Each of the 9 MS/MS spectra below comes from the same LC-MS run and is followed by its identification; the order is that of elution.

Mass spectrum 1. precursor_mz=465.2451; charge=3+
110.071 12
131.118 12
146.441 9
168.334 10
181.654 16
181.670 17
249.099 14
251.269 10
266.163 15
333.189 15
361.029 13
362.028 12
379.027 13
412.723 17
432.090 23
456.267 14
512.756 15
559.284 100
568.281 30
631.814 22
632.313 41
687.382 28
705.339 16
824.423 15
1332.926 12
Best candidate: IQQAEHKPEGTR (confidence 0.90)
Annotated peaks: 559.284 (y5+), 632.313 (y11-NH3++), 568.281 (y10-NH3++), 687.382 (y6+), 631.814 (y11-H2O++), 412.723 (y7++), 266.163 (int HK), 333.189 (y3+), 512.756 (y9++), 110.071 (immonium H)

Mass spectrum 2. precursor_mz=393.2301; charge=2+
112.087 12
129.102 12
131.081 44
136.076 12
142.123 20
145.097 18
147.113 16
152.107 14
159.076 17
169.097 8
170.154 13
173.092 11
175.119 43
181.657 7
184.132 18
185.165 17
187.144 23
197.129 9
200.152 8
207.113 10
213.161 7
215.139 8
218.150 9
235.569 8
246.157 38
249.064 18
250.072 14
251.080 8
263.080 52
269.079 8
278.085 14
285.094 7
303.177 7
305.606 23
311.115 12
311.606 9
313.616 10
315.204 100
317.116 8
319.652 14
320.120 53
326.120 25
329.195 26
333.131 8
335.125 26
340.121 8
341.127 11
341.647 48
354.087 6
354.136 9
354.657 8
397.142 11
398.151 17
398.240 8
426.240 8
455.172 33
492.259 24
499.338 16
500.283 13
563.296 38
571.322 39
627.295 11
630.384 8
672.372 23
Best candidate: LTAGQPAK (confidence 0.99)
Annotated peaks: 315.204 (y3+), 571.322 (y6+), 187.144 (a2+), 672.372 (y7+), 147.113 (y1+), 500.283 (y5+), 129.102 (y1-H2O+), 218.150 (y2+), 197.129 (b2-H2O+), 215.139 (b2+), 426.240 (y4-NH3+)

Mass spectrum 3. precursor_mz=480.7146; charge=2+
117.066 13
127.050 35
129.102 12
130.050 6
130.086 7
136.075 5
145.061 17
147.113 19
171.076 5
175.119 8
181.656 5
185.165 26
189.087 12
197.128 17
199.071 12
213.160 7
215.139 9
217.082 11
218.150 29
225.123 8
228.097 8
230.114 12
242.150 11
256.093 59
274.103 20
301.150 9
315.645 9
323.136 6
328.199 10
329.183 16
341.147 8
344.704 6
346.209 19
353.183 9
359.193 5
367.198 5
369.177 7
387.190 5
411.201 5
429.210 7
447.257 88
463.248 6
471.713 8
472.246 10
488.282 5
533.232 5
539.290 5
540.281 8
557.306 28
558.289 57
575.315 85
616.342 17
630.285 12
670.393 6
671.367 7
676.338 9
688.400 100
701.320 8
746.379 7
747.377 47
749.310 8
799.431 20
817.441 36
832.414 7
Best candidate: QMAPGDGER (confidence 0.90)
Annotated peaks: 630.285 (y6+), 315.645 (y6++), 471.713 (precursor-H2O++), 701.320 (y7+), 175.119 (y1+), 533.232 (y5+)

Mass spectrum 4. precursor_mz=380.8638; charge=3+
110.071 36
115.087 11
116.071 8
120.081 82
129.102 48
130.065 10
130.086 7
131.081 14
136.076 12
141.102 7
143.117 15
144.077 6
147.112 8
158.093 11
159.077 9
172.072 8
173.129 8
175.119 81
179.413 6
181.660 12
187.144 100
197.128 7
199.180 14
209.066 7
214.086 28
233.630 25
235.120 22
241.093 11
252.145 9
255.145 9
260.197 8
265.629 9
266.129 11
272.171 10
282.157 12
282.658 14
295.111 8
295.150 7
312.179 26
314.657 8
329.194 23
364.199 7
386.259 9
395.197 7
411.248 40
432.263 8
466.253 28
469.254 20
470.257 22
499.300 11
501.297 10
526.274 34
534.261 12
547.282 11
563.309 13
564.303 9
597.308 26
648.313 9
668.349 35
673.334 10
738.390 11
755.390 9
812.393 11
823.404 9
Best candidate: TLNGSAADVHR (confidence 0.99)
Annotated peaks: 187.144 (a2+), 175.119 (y1+), 411.248 (y3+), 110.071 (immonium H), 668.349 (y6+), 526.274 (y4+), 312.179 (y2+), 597.308 (y5+), 158.093 (y1-NH3+), 812.393 (y8+), 755.390 (y7+), 295.150 (y2-NH3+), 197.128 (b2-H2O+)

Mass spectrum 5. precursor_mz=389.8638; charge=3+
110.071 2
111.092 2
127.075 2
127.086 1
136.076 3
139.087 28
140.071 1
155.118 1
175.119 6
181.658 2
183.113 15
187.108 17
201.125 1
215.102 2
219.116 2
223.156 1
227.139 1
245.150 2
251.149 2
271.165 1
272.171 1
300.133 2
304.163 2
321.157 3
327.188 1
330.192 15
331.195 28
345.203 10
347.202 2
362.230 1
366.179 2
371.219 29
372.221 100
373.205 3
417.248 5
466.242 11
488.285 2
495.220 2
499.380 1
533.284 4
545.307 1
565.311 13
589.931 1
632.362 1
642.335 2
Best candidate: HLDENAALER (confidence 0.90)
Annotated peaks: 175.119 (y1+), 417.248 (y3+), 251.149 (b2+), 488.285 (y4+), 304.163 (y2+), 495.220 (b4+), 110.071 (immonium H), 366.179 (b3+), 223.156 (a2+)

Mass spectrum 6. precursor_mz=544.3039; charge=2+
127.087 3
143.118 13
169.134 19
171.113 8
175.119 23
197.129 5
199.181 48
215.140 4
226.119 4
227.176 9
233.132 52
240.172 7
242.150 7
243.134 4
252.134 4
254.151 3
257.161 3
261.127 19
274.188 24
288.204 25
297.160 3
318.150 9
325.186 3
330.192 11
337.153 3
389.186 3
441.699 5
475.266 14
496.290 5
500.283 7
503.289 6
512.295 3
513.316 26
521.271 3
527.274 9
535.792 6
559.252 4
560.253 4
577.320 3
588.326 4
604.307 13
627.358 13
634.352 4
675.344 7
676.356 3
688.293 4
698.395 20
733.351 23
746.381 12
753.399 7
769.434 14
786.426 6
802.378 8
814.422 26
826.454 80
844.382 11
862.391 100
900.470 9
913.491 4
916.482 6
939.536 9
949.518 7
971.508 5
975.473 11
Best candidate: VAFNRPEVR (confidence 0.98)
Annotated peaks: 814.422 (b7+), 274.188 (y2+), 175.119 (y1+), 143.118 (a2+), 900.470 (y7-NH3+), 171.113 (b2+), 500.283 (y4+), 753.399 (y6-NH3+), 786.426 (a7+), 535.792 (precursor-NH3++), 971.508 (y8-NH3+), 588.326 (b5+), 913.491 (b8+), 257.161 (y2-NH3+)
Another precursor seems to contribute: M(ox)LGAANPQLR (2+, m/z 543.79): 261.127 (b2+), 288.204 (y2+), 318.150 (b3+), 389.186 (b4+), 513.316 (y4+), 627.358 (y5+), 698.395 (y6+), 769.434 (y7+), 826.454 (y8+), 939.536 (y9+)

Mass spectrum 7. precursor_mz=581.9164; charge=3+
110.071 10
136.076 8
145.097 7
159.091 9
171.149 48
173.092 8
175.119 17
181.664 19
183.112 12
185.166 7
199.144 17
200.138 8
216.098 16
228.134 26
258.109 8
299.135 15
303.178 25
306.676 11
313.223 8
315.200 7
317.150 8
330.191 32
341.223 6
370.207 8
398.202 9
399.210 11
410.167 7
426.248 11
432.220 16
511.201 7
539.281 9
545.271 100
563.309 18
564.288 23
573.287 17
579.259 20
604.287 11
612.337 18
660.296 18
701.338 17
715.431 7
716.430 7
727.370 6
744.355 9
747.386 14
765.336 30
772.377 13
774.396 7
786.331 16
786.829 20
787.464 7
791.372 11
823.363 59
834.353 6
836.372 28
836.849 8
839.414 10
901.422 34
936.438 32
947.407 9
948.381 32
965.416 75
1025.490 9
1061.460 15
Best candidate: ATSGDNHLGGDDWDQR (confidence 0.99)
Annotated peaks: 948.381 (y8+), 303.178 (y2+), 786.829 (y14++ iso1), 175.119 (y1+), 786.331 (y14++), 1061.460 (y9+), 299.135 (b4-H2O+), 604.287 (y4+), 110.071 (immonium H), 159.091 (immonium W), 836.849 (y15++), 173.092 (b2+), 317.150 (b4+), 145.097 (a2+), 834.353 (y6+)
Another precursor seems to contribute: VVEAWM(ox)GAER (2+, m/z 582.28): 199.144 (b2+), 432.220 (y4+), 579.259 (y5+), 765.336 (y6+), 836.372 (y7+), 965.416 (y8+)

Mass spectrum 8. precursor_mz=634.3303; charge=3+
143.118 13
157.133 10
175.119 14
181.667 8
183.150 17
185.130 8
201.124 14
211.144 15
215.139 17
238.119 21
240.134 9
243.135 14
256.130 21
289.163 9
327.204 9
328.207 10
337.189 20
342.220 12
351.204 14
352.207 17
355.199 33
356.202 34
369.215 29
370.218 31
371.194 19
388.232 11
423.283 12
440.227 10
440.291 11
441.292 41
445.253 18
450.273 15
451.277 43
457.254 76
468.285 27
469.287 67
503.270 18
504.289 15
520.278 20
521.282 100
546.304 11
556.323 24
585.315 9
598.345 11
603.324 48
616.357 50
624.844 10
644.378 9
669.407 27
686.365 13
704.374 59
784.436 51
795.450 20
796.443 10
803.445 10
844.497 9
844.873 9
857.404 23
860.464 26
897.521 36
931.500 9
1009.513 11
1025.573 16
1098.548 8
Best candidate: LASENNIDLAGVTGTGVGGR (confidence 0.99)
Annotated peaks: 704.374 (y8+), 603.324 (y7+), 860.464 (y10+), 857.404 (b8+), 445.253 (y5+), 175.119 (y1+), 686.365 (y8-H2O+), 546.304 (y6+), 388.232 (y4+), 157.133 (a2+), 803.445 (y9+), 289.163 (y3+), 585.315 (y7-H2O+), 931.500 (y11+), 185.130 (b2+), 1098.548 (b11+)
Another precursor seems to contribute: LEQLDLVPANR (2+, m/z 634.35): 243.135 (b2+), 371.194 (b3+), 457.254 (y4+), 556.323 (y5+), 669.407 (y6+), 784.436 (y7+), 897.521 (y8+), 1025.573 (y9+)

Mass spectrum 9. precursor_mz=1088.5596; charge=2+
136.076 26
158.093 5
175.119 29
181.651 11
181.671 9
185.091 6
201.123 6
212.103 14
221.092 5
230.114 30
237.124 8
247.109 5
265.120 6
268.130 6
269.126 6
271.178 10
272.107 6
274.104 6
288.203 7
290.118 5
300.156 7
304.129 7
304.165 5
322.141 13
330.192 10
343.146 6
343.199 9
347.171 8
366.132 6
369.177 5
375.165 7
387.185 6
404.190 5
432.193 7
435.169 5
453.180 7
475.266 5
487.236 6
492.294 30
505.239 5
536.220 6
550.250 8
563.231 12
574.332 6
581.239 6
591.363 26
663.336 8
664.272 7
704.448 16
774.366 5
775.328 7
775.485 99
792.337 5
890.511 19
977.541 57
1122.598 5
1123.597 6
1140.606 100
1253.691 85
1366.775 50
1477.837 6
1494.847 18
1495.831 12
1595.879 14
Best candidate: GATYGMTQLLYSDAIVGFLR (confidence 0.99)
Annotated peaks: 1140.606 (y10+), 775.485 (y7+), 1253.691 (y11+), 977.541 (y9+), 1366.775 (y12+), 230.114 (b3+), 492.294 (y4+), 175.119 (y1+), 591.363 (y5+), 136.076 (immonium Y), 890.511 (y8+), 704.448 (y6+), 1595.879 (y14+), 212.103 (b3-H2O+), 322.141 (int TYG), 563.231 (b6-H2O+), 271.178 (y2-NH3+), 343.199 (int TQL), 237.124 (int TY-CO), 288.203 (y2+), 432.193 (b5-H2O+), 304.129 (int TYG-H2O), 664.272 (b7-H2O+), 375.165 (b4-H2O+), 300.156 (int DAI), 453.180 (int TYGM), 274.104 (int SDA), 574.332 (y5-NH3+), 581.239 (b6+), 265.120 (int TY), 1123.597 (y10-H2O+ iso1), 272.107 (int GMT-H2O), 387.185 (int SDAI), 366.132 (int YSD), 221.092 (int YG), 792.337 (b8-H2O+), 304.165 (int VGF), 247.109 (int TY-H2O), 158.093 (y1-NH3+), 475.266 (y4-NH3+), 1122.598 (y10-H2O+), 290.118 (int GMT)

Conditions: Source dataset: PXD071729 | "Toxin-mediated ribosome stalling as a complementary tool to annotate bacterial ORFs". Derived from Mycobacterium tuberculosis H37Rv. The protein sample was treated with trypsin for digestion. What were the spectra measured on? Orbitrap Eclipse.